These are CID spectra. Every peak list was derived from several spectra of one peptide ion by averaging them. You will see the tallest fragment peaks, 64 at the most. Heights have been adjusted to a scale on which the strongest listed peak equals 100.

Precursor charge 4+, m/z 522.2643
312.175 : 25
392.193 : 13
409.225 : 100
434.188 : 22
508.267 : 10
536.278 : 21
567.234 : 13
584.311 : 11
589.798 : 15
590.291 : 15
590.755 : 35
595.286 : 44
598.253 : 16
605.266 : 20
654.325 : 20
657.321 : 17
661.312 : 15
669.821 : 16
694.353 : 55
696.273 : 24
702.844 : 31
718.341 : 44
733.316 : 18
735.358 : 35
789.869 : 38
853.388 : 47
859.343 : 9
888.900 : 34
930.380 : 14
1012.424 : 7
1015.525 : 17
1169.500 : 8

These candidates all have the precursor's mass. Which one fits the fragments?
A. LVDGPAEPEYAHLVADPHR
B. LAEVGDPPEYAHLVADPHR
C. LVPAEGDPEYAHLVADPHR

The answer is C, LVPAEGDPEYAHLVADPHR. How many b and y ions match? 9 for A, 9 for B and 11 for C.

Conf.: 99%
Matched peaks: 409.225 is y3, 694.353 is y6, 853.388 is y15^2+, 595.286 is y5, 888.900 is y16^2+, 702.844 is y12^2+, 312.175 is y2, 654.325 is y11^2+, 1015.525 is y9, 598.253 is int. PEYAH, 590.291 is y10^2+ M+1, 589.798 is y10^2+, 567.234 is int. PAEGDP, 508.267 is y9^2+